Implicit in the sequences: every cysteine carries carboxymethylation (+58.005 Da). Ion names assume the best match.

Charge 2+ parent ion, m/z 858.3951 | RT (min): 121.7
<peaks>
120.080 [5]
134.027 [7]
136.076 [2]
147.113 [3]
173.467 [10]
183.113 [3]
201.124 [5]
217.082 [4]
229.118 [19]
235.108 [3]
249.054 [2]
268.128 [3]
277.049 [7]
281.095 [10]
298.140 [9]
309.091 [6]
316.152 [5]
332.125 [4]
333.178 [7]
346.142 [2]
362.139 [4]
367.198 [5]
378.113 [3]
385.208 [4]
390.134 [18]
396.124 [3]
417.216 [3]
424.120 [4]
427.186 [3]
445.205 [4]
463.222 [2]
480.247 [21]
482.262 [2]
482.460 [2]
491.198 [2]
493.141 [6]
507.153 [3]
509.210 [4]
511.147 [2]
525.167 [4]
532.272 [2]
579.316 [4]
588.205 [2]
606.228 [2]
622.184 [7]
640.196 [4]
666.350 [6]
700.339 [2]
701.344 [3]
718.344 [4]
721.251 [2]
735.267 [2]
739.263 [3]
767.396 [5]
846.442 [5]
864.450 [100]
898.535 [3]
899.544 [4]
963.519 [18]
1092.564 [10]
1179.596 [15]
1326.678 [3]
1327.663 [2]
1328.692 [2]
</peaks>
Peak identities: 864.450 -> y8+ | 480.247 -> y4+ | 229.118 -> b2+ | 963.519 -> y9+ | 390.134 -> b3+ | 1179.596 -> y11+ | 281.095 -> internal-CF-CO | 1092.564 -> y10+ | 333.178 -> y3+ | 277.049 -> internal-DC | 309.091 -> internal-CF | 666.350 -> y6+ | 120.080 -> imm. F | 201.124 -> a2+ | 316.152 -> y3-NH3+ | 767.396 -> y7+ | 846.442 -> y8-H2O+ | 424.120 -> internal-DCF | 525.167 -> internal-CFSE | 362.139 -> a3+ | 385.208 -> internal-VPTS | 217.082 -> internal-SE | 579.316 -> y5+ | 378.113 -> internal-CFS-H2O | 396.124 -> internal-CFS | 147.113 -> y1+ | 235.108 -> internal-FS | 249.054 -> internal-DC-CO | 463.222 -> y4-NH3+ | 606.228 -> b5-H2O+ | 482.262 -> y9++ | 511.147 -> internal-DCFS | 735.267 -> b6-H2O+
Match: IDCFSEVPTSVFGEK
Match confidence: 99%
PTMs: only the fixed ones; Chemical formula: C76H114N16O27S; Theoretical neutral mass: 1714.7760 Da; Error: -0.2 ppm; Intensity explained: 73%; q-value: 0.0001; Source protein: Nucleolar protein 56 (NOP56, O00567); Location: 382-396; Species: Homo sapiens; Observed mass: 1714.776 Da; Order not shown by the fragments: I1-D2, G13-E14

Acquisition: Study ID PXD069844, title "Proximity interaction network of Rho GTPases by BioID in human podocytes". Taxon: Homo sapiens. Recorded for this sample: material: immortalized podocytes, streptavidin pulldown. Peptides were generated by digestion with trypsin. The experiment used Orbitrap Fusion as its mass spectrometer.